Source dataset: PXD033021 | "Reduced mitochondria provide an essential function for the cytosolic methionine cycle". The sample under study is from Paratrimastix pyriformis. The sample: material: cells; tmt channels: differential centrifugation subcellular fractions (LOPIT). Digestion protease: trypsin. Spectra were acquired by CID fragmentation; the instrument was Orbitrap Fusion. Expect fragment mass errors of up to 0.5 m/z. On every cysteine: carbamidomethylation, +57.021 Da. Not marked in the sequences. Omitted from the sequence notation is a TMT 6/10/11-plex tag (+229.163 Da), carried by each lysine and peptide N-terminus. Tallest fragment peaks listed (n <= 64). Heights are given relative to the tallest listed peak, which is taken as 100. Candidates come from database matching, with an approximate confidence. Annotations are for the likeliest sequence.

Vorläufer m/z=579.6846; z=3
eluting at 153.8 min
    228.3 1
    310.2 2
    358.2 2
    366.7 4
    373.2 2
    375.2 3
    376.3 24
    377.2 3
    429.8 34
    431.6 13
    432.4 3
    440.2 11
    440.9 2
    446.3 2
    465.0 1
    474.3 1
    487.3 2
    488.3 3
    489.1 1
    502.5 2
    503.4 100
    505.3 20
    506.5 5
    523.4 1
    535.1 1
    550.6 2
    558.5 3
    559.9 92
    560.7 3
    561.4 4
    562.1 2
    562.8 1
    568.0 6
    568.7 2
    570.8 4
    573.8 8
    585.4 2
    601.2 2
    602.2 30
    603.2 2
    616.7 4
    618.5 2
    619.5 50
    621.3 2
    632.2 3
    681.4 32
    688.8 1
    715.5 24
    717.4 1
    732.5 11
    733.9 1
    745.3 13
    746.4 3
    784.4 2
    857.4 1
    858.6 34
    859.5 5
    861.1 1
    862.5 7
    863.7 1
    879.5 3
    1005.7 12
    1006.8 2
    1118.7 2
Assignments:
366.7: y4++
376.3: y1+
377.2: y1+ iso1
429.8: b6++
431.6: y5-H2O++ or y5-NH3++
440.2: y5++
487.3: y2-H2O+
503.4: b7++
505.3: y2+
559.9: b8++
561.4: b3+
573.8: precursor-H2O+++
619.5: y3+
681.4: b10++
715.5: y4-NH3+
732.5: y4+
858.6: b6+
859.5: b6+ iso1
862.5: y5-NH3+
863.7: y5-NH3+ iso1
879.5: y5+
1005.7: b7+
1006.8: b7+ iso1
1118.7: b8+
Candidates:
#1 MISALLFLNEK - 0.99
Modified residues: only the fixed ones | Mass error: +0.4 ppm | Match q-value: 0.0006 | Protein: AP-2 complex subunit mu (PAPYR_3855, A0ABQ8ULR8) | Residues the ladder does not order: M1-S3, A4-L6